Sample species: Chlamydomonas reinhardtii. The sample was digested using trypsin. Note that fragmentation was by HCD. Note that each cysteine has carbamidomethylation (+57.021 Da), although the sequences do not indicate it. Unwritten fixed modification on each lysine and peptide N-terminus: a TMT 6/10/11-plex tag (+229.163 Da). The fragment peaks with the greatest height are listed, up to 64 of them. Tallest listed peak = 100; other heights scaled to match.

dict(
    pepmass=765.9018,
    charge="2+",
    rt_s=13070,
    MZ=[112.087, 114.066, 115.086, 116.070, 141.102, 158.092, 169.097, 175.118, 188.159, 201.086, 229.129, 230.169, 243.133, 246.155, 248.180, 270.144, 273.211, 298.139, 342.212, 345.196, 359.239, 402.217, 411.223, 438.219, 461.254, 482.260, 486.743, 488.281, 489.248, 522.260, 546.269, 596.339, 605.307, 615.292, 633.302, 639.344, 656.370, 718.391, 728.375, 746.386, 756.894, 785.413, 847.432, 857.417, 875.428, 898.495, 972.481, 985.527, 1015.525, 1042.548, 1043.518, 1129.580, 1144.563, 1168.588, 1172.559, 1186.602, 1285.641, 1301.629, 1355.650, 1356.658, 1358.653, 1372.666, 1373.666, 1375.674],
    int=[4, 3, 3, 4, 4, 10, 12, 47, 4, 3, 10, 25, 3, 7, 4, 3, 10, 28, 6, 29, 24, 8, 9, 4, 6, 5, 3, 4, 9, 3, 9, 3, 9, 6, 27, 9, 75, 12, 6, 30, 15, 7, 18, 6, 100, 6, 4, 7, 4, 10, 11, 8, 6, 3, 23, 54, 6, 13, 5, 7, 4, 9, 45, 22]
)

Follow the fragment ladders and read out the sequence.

A neutral mass of 1529.789 Da follows from the precursor at m/z 765.9018 with charge 2+.

The y series goes from the C-terminus, and its starting value is water plus a proton (19.018):
y1 175.118: +156.100 = R
y2 246.155: +71.037 = A
y3 359.239: +113.084 = L/I
y4 488.281: +129.042 = E
y6 656.370: +168.089 = tentatively A + P, order unknown
y7 785.413: +129.043 = E
y8 898.495: +113.082 = L/I
y9 985.527: +87.032 = S
y10 1042.548: +57.021 = G
y11 1129.580: +87.032 = S
y12 1186.602: +57.022 = G
End of the y ladder to MH+: 344.19 = D with the terminal +229.16

In the b series, reading runs from the N-terminus and begins at a proton (1.007):
b1 345.196: +344.189 = D with the terminal +229.16
b2 402.217: +57.021 = G
b3 489.248: +87.031 = S
b4 546.269: +57.021 = G
b5 633.302: +87.033 = S
b6 746.386: +113.084 = L/I
b7 875.428: +129.042 = E
b8 972.481: +97.053 = P
b9 1043.518: +71.037 = A
b10 1172.559: +129.041 = E
b11 1285.641: +113.082 = L/I
Going from the last b ion to the whole peptide (MH+ minus water): 227.14 = tentatively A + R, or L/I + N, or Q + V, order unknown

The spectrum matches DGSGSLEPAELAR, whose calculated mass is 1529.789 Da. The masses do not tell L from I, so that choice is not read from the ladders.

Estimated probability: 0.99
Identified fragments:
875.428,b7
656.370,y6
1186.602,y12
175.118,y1
746.386,b6
345.196,b1
298.139,EPA internal
633.302,b5
230.169,tag ion
359.239,y3
1172.559,b10
847.432,a7
756.894,precursor-H2O^2
718.391,a6
169.097,PA internal
1043.518,b9
158.092,y1-NH3
1042.548,y10
229.129,y2-NH3
639.344,y6-NH3
605.307,a5
411.223,LEPA internal
489.248,b3
546.269,b4
1129.580,y11
402.217,b2
785.413,y7
985.527,y9
246.155,y2
1144.563,a10
728.375,b6-H2O
615.292,b5-H2O
342.212,y3-NH3
461.254,a3
898.495,y8
1285.641,b11
857.417,b7-H2O
482.260,PAELA internal
112.087,immonium R-NH3
1015.525,a9
972.481,b8
141.102,PA-CO internal
488.281,y4
201.086,AE internal
1168.588,y12-H2O
243.133,LE internal